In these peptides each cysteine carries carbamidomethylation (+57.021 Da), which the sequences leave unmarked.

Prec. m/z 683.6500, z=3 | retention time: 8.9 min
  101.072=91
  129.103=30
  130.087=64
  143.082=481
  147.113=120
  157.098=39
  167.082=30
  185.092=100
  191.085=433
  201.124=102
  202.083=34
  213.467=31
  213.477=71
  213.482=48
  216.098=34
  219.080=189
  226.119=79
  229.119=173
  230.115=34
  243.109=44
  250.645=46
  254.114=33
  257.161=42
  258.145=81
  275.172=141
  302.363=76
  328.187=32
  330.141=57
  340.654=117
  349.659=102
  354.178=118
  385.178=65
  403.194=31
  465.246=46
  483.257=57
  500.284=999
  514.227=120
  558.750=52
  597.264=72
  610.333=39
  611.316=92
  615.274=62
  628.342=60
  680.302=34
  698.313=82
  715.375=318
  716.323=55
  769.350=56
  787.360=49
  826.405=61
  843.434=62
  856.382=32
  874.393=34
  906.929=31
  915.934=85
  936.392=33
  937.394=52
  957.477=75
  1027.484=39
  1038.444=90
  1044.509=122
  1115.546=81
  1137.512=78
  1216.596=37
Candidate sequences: {"SMPSSGGQTTASNQSQPQQK": "99%"}
Mods: none
Calculated monoisotopic mass: 2047.9229 Da
Intensity explained: 64%
Bonds covered: 11 of 19
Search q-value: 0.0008
Observed mass: 2047.928 Da
Order not shown by the fragments: S1-M2, P3-T9, P17-Q18
Assignments:
* 101.072 = imm. Q
* 129.103 = y1-H2O
* 130.087 = y1-NH3
* 147.113 = y1
* 157.098 = int(PS-CO)
* 167.082 = int(PS-H2O)
* 185.092 = int(PS)
* 191.085 = a2
* 202.083 = int(SN)
* 216.098 = int(QS)
* 219.080 = b2
* 226.119 = int(QP)
* 230.115 = int(QT)
* 243.109 = int(NQ)
* 250.645 = y4^2+
* 257.161 = y2-H2O
* 258.145 = y2-NH3
* 275.172 = y2
* 330.141 = int(SNQ)
* 354.178 = int(QPQ)
* 483.257 = y4-NH3
* 500.284 = y4
* 514.227 = int(PSSGGQ)
* 611.316 = y5-NH3
* 628.342 = y5
* 715.375 = y6
* 826.405 = y7-NH3
* 843.434 = y7
* 906.929 = y18-H2O^2+
* 915.934 = y18^2+
* 957.477 = y8
* 1027.484 = y9-NH3
* 1044.509 = y9
* 1115.546 = y10
* 1216.596 = y11

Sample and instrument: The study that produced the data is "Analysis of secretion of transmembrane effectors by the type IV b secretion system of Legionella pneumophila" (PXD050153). The sample was prepared from Legionella pneumophila. Protein digestion was performed with trypsin. Data were collected with HCD fragmentation on Q Exactive.